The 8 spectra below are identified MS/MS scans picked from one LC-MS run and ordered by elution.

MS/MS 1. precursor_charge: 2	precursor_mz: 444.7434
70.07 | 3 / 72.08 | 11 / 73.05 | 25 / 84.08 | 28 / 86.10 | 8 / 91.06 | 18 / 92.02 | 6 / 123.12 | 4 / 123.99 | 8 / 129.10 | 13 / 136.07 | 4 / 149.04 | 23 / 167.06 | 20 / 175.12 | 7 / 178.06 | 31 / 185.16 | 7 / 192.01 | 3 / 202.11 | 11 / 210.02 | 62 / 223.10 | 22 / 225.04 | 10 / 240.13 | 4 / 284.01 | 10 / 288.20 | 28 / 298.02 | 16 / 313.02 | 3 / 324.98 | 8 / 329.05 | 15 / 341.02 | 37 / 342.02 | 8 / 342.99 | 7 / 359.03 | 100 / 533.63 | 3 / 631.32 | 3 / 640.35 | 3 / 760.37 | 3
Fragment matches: {"y1": 175.12, "y2": 288.20, "y6": 760.37, "b2-H2O": 240.13, "imm V": 72.08, "imm K-NH3": 84.08, "imm L/I": 86.10}
Possible sequences:
#1 KEEVDLR (prob. 0.90)
Theoretical neutral mass: 887.4712 Da
Error: +1.1 ppm
Cleavages seen: 3 of 6

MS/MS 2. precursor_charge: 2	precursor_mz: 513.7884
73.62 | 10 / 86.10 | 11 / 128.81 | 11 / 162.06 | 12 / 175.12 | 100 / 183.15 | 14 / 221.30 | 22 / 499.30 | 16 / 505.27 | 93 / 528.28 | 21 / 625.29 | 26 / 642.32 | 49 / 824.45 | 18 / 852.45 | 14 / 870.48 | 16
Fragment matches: {"y1": 175.12, "y4": 499.30, "b4": 528.28, "b5": 642.32, "b7": 852.45, "b5-NH3": 625.29, "prec-NH3++": 505.27, "imm L/I": 86.10}
Possible sequences:
#1 RLEENPLR (prob. 0.99)
Theoretical neutral mass: 1025.5618 Da
Error: +0.4 ppm
Cleavages seen: 3 of 7

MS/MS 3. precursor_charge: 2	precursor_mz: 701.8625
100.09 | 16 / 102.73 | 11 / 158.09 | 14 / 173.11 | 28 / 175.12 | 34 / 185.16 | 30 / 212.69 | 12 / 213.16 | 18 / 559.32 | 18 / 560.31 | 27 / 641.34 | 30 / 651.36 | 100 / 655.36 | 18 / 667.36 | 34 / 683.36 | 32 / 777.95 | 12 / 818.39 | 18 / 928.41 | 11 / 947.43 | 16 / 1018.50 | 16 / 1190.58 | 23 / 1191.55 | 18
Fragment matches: {"y1": 175.12, "y7": 818.39, "y8": 947.43, "y9": 1018.50, "y11": 1190.58, "b2": 213.16, "y1-NH3": 158.09, "a2": 185.16}
Possible sequences:
#1 IVTAAEAEAEKDR (prob. 0.90)
Theoretical neutral mass: 1401.7100 Da
Error: +0.3 ppm
Cleavages seen: 5 of 12

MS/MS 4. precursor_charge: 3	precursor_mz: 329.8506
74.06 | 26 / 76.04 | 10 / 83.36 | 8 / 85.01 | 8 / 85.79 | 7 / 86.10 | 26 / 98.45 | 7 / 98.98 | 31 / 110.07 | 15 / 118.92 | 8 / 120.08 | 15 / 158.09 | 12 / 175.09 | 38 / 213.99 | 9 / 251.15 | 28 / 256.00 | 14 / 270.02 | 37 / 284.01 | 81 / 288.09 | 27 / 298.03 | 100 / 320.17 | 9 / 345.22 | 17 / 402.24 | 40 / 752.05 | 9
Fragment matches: {"y3": 345.22, "y4": 402.24, "b2": 251.15, "y1-NH3": 158.09, "b3-H2O": 320.17, "imm T": 74.06, "imm L/I": 86.10, "imm H": 110.07, "imm F": 120.08}
Possible sequences:
#1 LHSFTGGLR (prob. 0.90)
Theoretical neutral mass: 986.5298 Da
Error: +0.2 ppm
Cleavages seen: 3 of 8

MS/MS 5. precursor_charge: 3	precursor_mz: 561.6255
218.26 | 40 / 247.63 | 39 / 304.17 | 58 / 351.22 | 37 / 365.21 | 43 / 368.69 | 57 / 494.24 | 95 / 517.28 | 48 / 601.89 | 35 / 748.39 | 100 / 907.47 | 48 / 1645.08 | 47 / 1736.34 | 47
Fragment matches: {"y7": 748.39, "b3": 365.21, "b4": 494.24, "b4++": 247.63, "b5++": 304.17, "b6++": 368.69}
Possible sequences:
#1 RAHELEAGAPATQGFK (prob. 0.90)
Theoretical neutral mass: 1681.8536 Da
Error: +0.6 ppm
Cleavages seen: 5 of 15

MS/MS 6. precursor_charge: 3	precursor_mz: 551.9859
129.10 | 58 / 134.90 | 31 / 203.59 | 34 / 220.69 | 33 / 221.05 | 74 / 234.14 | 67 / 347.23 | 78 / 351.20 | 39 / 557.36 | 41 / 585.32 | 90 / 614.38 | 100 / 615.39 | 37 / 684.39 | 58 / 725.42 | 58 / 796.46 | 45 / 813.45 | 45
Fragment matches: {"y2": 234.14, "y3": 347.23, "y5": 557.36, "y6": 614.38, "b5": 585.32, "b6": 684.39, "b7": 813.45, "y1-H2O": 129.10, "y7-NH3": 725.42}
Possible sequences:
#1 DKLEVVEVQGPILSK (prob. 0.99)
Theoretical neutral mass: 1652.9349 Da
Error: +0.6 ppm
Cleavages seen: 7 of 14

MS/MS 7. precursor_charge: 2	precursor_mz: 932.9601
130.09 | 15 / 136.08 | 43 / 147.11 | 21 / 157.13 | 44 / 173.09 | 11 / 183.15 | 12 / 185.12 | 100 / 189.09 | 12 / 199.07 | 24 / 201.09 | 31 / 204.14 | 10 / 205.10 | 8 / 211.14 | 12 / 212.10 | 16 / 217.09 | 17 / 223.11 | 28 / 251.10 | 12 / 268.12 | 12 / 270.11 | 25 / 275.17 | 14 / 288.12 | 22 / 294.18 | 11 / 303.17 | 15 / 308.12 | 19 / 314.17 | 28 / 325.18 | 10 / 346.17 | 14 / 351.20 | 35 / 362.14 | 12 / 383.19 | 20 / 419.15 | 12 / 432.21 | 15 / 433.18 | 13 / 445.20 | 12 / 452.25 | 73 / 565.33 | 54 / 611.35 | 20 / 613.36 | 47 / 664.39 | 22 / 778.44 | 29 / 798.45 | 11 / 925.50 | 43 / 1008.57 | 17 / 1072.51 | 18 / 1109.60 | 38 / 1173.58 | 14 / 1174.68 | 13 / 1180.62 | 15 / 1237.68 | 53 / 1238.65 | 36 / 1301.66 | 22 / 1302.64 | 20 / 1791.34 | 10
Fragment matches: {"y1": 147.11, "y2": 294.18, "y3": 351.20, "y4": 452.25, "y5": 565.33, "y6": 664.39, "y7": 778.44, "y8": 925.50, "y10": 1173.58, "y12": 1301.66, "b3": 314.17, "y1-NH3": 130.09, "y11-CH4SO": 1180.62, "b4-H2O": 383.19, "a2": 157.13, "internal AES-H2O": 270.11, "internal AES": 288.12, "internal SYG": 308.12, "imm Y": 136.08}
Possible sequences:
#1 IAESYGATM(+15.99)FNVLTGFK (prob. 0.99)
Theoretical neutral mass: 1863.9077 Da
Error: -1.1 ppm
Cleavages seen: 11 of 16

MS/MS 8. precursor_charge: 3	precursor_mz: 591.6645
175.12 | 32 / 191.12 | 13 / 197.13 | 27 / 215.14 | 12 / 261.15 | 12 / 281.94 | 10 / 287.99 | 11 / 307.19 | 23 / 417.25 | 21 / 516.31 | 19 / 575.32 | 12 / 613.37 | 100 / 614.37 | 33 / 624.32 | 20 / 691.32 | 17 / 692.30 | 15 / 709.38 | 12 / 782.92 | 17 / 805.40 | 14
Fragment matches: {"y1": 175.12, "y3": 417.25, "y4": 516.31, "y5": 613.37, "y5++": 307.19, "b5": 575.32, "b7": 805.40, "a2": 191.12, "internal PV": 197.13}
Possible sequences:
#1 AFDKIETLELPVIER (prob. 0.90)
Theoretical neutral mass: 1771.9720 Da
Error: -0.2 ppm
Cleavages seen: 6 of 14

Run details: Species in the dataset: Streptococcus pneumoniae TIGR4 and Streptococcus pneumoniae D39. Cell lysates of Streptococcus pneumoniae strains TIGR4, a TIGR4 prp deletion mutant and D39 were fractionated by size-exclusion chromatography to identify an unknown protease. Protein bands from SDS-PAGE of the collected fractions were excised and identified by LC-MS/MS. Conditions of this sample: strain: D39; genotype: wild type; material: cell lysate; extract: size-exclusion fractions 4-5, >10 kDa, SDS-PAGE band. Peptides were produced with trypsin as the protease. The spectra were recorded on Q Exactive HF.